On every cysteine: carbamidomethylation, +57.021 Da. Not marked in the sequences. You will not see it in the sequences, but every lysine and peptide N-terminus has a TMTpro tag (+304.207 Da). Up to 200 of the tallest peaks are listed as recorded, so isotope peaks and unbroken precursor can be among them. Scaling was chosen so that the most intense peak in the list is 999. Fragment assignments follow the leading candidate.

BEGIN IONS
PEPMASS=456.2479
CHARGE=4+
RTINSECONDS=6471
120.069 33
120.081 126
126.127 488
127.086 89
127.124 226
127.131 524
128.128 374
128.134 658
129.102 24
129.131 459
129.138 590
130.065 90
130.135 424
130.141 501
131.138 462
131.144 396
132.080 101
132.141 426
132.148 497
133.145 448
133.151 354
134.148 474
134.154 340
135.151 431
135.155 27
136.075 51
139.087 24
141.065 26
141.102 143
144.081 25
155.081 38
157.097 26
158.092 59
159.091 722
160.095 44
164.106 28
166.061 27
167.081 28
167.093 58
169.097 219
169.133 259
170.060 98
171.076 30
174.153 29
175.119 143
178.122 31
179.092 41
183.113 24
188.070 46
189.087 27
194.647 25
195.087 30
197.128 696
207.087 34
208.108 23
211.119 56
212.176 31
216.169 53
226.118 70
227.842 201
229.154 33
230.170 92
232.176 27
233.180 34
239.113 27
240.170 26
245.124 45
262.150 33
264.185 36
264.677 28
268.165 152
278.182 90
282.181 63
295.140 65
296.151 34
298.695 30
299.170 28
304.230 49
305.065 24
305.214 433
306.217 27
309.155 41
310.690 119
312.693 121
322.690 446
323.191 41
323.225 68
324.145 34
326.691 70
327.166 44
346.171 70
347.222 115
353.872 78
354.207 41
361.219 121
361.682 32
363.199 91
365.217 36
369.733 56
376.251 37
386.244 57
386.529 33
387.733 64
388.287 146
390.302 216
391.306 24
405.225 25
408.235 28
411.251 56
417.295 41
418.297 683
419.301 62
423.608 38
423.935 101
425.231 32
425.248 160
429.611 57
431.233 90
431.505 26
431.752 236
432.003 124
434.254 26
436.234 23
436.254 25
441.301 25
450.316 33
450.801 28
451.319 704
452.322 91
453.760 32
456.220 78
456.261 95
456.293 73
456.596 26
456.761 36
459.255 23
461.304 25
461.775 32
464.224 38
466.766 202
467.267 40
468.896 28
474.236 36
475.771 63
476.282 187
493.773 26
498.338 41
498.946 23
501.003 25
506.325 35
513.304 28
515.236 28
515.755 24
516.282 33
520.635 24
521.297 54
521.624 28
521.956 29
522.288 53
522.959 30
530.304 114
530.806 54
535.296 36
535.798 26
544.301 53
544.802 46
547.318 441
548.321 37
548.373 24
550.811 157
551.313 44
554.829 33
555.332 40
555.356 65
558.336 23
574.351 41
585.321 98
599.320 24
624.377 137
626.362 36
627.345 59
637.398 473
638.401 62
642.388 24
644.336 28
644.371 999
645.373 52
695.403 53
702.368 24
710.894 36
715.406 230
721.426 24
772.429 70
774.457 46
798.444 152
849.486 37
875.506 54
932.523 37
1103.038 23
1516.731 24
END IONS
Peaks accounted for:
451.32,y1 +K
637.40,y2 +W
774.46,y3 +H
387.73,y3++
875.51,y4 +T
550.81,y6++ +PQ
468.90,y8+++ +HS[Phospho]
418.30,b1 +L
555.36,b2 +H
278.18,b2++
361.68,b3++ +S[Phospho]
474.24,b5++ +PQ
310.69,y2-NH3++
493.77,y5-NH3++
585.32,y7-H3PO4++
624.38,b3-H3PO4
312.69,b3-H3PO4++
721.43,b4-H3PO4
361.22,b4-H3PO4++
849.49,b5-H3PO4
425.25,b5-H3PO4++
475.77,b6-H3PO4++
515.76,b6-H2O++
544.30,b7-H3PO4++
390.30,a1
431.75,precursor-H3PO4++++
309.16,int PQT-H2O
327.17,int PQT
464.22,int PQTH
159.09,immonium W
305.21,intact tag
126.13,tag reporter
127.12,tag reporter
127.13,tag reporter
128.13,tag reporter
128.13,tag reporter
129.13,tag reporter
129.14,tag reporter
130.14,tag reporter
130.14,tag reporter
131.14,tag reporter
131.14,tag reporter
132.14,tag reporter
132.15,tag reporter
133.15,tag reporter
133.15,tag reporter
134.15,tag reporter
134.15,tag reporter
135.15,tag reporter
135.16,tag reporter
160.10,immonium W iso1
306.22,intact tag iso1
391.31,a1 iso1
419.30,b1 iso1
432.00,precursor-H3PO4++++ iso1
452.32,y1 iso1
544.80,b7-H3PO4++ iso1
551.31,y6++ iso1
638.40,y2 iso1
Interpretation: LHS[Phospho]PQTHWK (99%)
Backbone bonds with an ion: 7 of 8
Protein: tRNA endonuclease ANKZF1 (ANKZF1, Q9H8Y5)
Position in protein: 359-367
Organism: Homo sapiens
Residues whose order the peaks leave open: P4-Q5

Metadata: The origin of the sample is Homo sapiens. The sample: method: TMTpro 18-plex, Orbitrap HCD MS2. Enzyme used for proteolysis: trypsin. Frag. method: HCD.